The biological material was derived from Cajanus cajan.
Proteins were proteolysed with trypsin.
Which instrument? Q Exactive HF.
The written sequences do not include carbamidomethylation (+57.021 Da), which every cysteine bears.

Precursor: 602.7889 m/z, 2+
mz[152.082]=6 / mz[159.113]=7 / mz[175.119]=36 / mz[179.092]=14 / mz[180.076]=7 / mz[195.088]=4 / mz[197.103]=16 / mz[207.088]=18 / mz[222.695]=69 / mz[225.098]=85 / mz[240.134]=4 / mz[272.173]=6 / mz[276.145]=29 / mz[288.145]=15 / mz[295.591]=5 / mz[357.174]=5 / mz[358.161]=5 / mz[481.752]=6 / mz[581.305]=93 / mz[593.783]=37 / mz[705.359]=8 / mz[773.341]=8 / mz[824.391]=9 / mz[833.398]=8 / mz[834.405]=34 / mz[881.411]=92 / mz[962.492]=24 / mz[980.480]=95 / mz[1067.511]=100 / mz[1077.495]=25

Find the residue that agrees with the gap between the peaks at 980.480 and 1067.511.
The step is 87.031; serine (S) has residue mass 87.032 and matches it.

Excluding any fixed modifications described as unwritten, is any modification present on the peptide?
No, none.

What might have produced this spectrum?
HSVGGADYGSVR (confidence 99%)

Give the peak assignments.
* 1067.511 = y11
* 980.480 = y10
* 581.305 = y5
* 881.411 = y9
* 225.098 = b2
* 593.783 = prec-H2O 2+
* 175.119 = y1
* 207.088 = b2-H2O
* 197.103 = a2
* 824.391 = y8

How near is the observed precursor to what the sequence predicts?
The deviation from the calculated m/z of 602.7889 is 0.0 ppm.

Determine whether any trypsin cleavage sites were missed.
The peptide contains none.

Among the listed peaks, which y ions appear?
y1, y5, y8, y9, y10 and y11.